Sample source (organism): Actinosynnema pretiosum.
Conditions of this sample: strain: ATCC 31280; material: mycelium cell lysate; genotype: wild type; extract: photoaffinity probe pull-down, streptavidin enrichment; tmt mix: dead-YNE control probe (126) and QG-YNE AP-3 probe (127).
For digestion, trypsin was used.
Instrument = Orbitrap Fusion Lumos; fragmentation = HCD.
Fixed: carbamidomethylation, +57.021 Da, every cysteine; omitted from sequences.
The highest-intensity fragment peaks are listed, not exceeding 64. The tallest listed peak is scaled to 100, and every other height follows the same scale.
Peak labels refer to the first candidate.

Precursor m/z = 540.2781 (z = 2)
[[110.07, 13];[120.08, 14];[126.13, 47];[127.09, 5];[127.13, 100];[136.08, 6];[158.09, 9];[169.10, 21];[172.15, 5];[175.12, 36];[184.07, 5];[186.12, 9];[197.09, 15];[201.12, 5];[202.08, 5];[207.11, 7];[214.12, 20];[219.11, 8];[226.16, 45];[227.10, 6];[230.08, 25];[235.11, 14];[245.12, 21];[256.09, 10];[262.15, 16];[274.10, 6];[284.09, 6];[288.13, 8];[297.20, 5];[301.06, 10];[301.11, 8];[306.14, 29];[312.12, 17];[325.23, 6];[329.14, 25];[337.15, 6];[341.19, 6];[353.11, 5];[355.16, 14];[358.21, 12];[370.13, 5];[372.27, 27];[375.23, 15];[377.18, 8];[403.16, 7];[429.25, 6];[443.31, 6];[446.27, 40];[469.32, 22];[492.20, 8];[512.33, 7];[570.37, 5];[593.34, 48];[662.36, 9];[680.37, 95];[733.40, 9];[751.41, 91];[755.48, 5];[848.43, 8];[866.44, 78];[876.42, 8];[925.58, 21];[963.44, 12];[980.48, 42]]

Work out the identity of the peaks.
{"175.12": "y1 +R", "262.15": "y2 +S", "375.23": "y3 +L", "446.27": "y4 +A", "593.34": "y5 +F", "680.37": "y6 +S", "751.41": "y7 +A", "866.44": "y8 +D", "980.48": "y9 +N", "214.12": "b2 +VN", "329.14": "b3 +D", "158.09": "y1-NH3", "245.12": "y2-NH3", "358.21": "y3-NH3", "429.25": "y4-NH3", "662.36": "y6-H2O", "733.40": "y7-H2O", "848.43": "y8-H2O", "963.44": "y9-NH3", "197.09": "b2-NH3", "312.12": "b3-NH3", "186.12": "a2", "201.12": "internal LS", "202.08": "internal ND-CO", "207.11": "internal SF-CO", "219.11": "internal FA", "230.08": "internal ND", "235.11": "internal SF", "256.09": "internal DAS-H2O", "274.10": "internal DAS", "288.13": "internal ASF-H2O", "301.11": "internal NDA", "306.14": "internal ASF", "377.18": "internal ASFA", "120.08": "F immonium"}

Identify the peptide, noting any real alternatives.
VNDASFALSR, 99%

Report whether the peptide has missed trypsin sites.
None.

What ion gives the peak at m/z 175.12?
For m/z 175.12, the assignment is y1: the last residue (R), charge 1+.

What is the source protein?
Glucose-6-phosphate isomerase (KCV87_29515, A0AA45L5L9), residues 428 to 437.

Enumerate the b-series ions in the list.
b2 and b3.